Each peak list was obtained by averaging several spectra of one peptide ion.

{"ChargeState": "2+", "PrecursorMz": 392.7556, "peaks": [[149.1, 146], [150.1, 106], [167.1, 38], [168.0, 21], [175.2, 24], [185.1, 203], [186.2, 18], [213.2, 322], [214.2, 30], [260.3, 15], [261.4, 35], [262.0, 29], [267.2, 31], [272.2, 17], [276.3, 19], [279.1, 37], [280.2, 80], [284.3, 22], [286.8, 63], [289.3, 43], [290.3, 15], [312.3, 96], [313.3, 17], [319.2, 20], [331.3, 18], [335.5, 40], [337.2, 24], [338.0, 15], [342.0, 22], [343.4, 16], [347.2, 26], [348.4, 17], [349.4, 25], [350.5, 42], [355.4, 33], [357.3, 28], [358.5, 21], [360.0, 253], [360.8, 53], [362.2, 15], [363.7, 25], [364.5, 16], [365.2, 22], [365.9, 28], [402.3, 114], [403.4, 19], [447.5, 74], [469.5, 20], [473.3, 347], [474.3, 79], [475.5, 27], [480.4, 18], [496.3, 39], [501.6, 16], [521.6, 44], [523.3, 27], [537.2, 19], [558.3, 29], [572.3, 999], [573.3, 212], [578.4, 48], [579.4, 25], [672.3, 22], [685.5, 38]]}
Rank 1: VLVAINR (99%)
Calculated monoisotopic mass: 783.4967 Da
Cleavages seen: 6 of 6
Protein match: Maltodextrin glucosidase (malZ, P21517)
Residues: 553-559
Protein's organism: Escherichia coli
Order taken from the database: none
Peak identities:
y1 175.2
a2 185.1
b2 213.2
a3 284.3
y2 289.3
b3 312.3
b4-H2O 365.2
y3 402.3
y3 isotope 403.4
y4 473.3
y4 isotope 474.3
b5 496.3
y5 572.3
y5 isotope 573.3
y6 685.5

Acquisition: organism=Escherichia coli. Fragmentation = CID. Fragment m/z values are accurate only to about 0.5.